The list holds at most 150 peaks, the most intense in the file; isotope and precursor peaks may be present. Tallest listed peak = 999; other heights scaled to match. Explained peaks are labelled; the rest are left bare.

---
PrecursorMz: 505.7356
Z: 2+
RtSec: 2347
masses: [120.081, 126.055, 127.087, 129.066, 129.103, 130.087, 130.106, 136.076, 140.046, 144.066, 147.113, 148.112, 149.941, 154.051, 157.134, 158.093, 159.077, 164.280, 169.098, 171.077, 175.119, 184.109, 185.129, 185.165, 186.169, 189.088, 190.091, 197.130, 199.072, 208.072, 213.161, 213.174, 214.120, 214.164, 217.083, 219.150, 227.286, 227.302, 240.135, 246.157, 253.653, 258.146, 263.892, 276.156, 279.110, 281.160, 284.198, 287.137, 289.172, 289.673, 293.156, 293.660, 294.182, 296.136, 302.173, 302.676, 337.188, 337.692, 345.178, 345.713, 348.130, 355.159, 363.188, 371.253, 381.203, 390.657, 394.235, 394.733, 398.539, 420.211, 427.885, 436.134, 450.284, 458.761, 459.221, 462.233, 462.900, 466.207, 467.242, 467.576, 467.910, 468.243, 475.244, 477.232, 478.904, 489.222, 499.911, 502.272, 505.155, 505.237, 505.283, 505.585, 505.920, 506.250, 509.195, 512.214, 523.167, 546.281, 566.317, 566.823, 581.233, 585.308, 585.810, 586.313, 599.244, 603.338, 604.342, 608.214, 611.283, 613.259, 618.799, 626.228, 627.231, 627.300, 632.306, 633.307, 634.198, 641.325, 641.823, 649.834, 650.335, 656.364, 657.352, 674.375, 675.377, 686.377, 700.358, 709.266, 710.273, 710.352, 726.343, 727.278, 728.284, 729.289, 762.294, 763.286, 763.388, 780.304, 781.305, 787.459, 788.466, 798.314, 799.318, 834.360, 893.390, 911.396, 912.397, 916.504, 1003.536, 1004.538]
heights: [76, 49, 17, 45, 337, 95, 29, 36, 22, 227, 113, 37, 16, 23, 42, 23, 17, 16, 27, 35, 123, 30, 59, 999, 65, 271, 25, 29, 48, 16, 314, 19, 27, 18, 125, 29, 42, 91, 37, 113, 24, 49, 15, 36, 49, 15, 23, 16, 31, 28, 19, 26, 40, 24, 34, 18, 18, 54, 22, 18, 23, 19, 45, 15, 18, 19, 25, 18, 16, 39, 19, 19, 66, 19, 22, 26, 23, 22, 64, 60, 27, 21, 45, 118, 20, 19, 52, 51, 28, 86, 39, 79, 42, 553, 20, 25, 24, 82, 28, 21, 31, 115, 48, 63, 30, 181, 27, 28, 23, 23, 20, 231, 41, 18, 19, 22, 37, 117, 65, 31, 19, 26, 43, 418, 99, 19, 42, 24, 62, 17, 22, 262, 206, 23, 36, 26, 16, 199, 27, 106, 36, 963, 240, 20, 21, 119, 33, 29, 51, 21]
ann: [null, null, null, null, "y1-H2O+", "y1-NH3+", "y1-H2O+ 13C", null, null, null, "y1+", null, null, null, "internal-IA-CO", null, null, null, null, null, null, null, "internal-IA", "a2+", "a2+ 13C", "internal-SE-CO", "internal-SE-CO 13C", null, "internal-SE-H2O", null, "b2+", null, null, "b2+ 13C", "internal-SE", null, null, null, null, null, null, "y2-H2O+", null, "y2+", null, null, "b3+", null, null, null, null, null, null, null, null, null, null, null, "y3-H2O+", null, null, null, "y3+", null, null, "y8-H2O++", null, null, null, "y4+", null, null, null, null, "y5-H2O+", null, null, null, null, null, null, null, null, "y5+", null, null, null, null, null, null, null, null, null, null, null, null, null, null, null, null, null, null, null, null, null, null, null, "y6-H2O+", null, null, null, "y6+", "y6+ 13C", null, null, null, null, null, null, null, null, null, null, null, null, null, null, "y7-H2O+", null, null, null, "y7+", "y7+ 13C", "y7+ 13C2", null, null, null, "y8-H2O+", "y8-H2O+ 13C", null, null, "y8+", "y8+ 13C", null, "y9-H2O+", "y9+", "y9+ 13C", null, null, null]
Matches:
- VIATC[+45.9877]GGSEK 99%
PTMs: methylthio (MMTS) blocking on C5 | Chemical formula: C40H71N11O15S2 | Mass error: -0.6 ppm | Intensity explained: 50% | Bond coverage: 9 of 9 | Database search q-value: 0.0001 | Neutral mass: 1009.457 Da

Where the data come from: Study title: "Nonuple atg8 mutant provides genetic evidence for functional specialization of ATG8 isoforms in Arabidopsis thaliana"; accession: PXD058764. The sample derives from Arabidopsis thaliana. Sample conditions: strain: Col-0; material: seedlings, 7-day-old; extract: streptavidin pull-down of biotinylated proteins, on-bead trypsin digest. Protease used: trypsin. Spectra were acquired by HCD fragmentation; the instrument was Orbitrap Exploris 480.